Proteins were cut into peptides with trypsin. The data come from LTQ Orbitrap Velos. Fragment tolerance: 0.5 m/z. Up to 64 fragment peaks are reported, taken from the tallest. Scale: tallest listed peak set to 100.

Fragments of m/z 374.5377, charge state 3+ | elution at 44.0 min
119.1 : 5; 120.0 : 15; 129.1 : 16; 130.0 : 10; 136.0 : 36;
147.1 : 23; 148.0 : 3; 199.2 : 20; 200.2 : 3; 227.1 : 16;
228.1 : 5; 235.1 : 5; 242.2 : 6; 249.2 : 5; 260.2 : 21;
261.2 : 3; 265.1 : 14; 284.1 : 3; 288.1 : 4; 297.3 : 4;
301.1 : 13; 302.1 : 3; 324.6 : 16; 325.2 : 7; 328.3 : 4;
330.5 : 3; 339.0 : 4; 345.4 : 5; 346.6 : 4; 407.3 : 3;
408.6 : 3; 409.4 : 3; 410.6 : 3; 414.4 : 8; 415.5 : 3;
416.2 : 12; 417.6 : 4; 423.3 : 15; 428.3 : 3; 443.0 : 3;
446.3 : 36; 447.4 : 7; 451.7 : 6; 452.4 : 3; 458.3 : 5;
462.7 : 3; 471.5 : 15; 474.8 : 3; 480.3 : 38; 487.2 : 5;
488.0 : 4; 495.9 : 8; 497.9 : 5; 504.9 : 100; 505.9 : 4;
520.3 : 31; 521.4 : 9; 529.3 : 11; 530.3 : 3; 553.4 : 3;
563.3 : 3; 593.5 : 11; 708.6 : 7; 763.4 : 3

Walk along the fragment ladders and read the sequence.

The neutral mass is 1120.591 Da for the 3+ precursor at m/z 374.5377.

The y ions, taken from the C-terminus, build up from water plus a proton (19.018):
y1 147.1: +128.1 = K/Q
y2 260.2: +113.1 = L/I
y(n) 446.3: +186.1 = a gap, perhaps W, or A + D, or E + G, or S + V
y(n) 593.5: +147.2 = F
y(n) 708.6: +115.1 = D
Gap between the last y ion and the whole peptide (MH+): 413.0 = a stretch that the mass alone does not identify

b ladder, read from the N-terminal end, beginning with a proton (1.007):
b(n) 529.3: +528.3 = a stretch that the mass alone does not identify
b(n) 763.4: +234.1 = a gap, perhaps A + Y, or F + S, or H + P, or M(+15.99) + S
Last b ion to whole peptide (MH+, less water): 340.2 = a stretch that the mass alone does not identify

Across the two ladders, b 763.4 to the complement of y 446.3: 87.1 = S
Across the two ladders, b 763.4 to the complement of y 260.2: 99.0 = V

Sequence with mass gaps: [413.0]DFSVL(K/Q). L is written for L/I.

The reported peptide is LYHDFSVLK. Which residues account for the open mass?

LYH accounts for the 413.0 gap (calc. 413.206).
Total: 1120.592 Da calculated, 1120.591 Da from the precursor.

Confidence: 99%
Explained peaks: 504.9 y8²⁺ | 136.0 immonium Y | 446.3 y4 | 147.1 y1 | 260.2 y2 | 129.1 y1-H2O | 120.0 immonium F | 265.1 b4²⁺ | 529.3 b4 | 593.5 y5 | 495.9 y8-H2O²⁺ | 447.4 y4 13C | 708.6 y6 | 249.2 a2 | 297.3 y5²⁺ | 530.3 b4 13C | 763.4 b6